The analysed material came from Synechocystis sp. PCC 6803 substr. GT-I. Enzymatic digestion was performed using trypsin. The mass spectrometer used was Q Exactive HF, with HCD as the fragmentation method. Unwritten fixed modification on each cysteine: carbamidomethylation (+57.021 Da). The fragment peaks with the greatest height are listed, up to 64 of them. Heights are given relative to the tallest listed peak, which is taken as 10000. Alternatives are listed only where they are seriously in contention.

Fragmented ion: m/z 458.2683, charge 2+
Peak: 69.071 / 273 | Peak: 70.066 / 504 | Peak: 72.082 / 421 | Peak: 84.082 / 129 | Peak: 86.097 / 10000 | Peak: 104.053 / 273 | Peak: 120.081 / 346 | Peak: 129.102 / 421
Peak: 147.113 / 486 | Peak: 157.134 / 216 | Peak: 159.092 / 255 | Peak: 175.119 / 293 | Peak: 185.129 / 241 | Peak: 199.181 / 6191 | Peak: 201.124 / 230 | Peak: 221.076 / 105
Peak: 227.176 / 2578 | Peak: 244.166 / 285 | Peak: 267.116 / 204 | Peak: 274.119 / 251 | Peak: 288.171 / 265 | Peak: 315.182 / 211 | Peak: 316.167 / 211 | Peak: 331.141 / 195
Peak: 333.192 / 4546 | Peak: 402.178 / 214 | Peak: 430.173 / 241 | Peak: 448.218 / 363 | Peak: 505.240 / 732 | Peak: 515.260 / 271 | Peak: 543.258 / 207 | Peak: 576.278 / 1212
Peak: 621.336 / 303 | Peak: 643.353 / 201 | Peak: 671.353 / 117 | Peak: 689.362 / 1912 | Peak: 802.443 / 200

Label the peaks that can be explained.
147.113	y_1
333.192	y_2
448.218	y_3
505.240	y_4
576.278	y_5
689.362	y_6
802.443	y_7
227.176	b_2
129.102	y_1-H2O
315.182	y_2-H2O
316.167	y_2-NH3
199.181	a_2
157.134	IA-CO internal
185.129	IA internal
430.173	AGN(deam)W internal
84.082	Imm-K-NH3
86.097	Imm-L/I
159.092	Imm-W

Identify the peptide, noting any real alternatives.
1) IIIAGN(deam)WK, almost certain

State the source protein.
Triosephosphate isomerase (tpiA, Q59994), residues 4 to 11.

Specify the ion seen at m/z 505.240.
Ion: y_4. m/z: 505.240. Corresponds to the last 4 residues (GNWK), charge 1+.

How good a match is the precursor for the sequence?
The m/z calculates to 458.2686, so the error is -0.6 ppm.